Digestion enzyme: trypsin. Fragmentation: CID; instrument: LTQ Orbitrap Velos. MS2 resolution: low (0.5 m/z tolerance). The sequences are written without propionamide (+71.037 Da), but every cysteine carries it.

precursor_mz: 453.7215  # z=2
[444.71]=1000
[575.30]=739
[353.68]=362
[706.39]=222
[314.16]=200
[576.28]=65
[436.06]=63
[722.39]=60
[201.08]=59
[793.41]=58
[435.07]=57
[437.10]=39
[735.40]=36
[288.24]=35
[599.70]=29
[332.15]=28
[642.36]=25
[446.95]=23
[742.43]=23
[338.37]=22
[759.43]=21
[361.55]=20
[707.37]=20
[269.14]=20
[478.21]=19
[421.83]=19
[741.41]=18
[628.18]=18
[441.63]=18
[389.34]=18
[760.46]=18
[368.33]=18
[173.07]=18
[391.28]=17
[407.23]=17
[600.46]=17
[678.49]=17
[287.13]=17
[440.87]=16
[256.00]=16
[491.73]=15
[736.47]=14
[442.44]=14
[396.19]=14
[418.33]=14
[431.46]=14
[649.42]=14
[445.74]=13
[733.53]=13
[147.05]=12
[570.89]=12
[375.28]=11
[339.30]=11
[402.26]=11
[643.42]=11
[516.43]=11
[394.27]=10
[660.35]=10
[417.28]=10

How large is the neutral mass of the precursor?
905.428 Da, i.e. (m/z − 1.00728) × 2.

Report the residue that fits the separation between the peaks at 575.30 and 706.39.
Delta = 131.09; match: methionine (M) (residue mass 131.04).

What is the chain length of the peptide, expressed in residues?
Number of residues: 8.

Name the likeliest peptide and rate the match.
LSMPSSER
Probability correct: 95%

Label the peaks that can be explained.
575.30,y5
288.24,y5²⁺
706.39,y6
353.68,y6²⁺
793.41,y7
201.08,b2
332.15,b3
314.16,b3-H2O
444.71,p-H2O²⁺
576.28,y5+i
707.37,y6+i

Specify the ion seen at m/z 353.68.
m/z 353.68 is y6²⁺: the last 6 residues (MPSSER), charge 2+.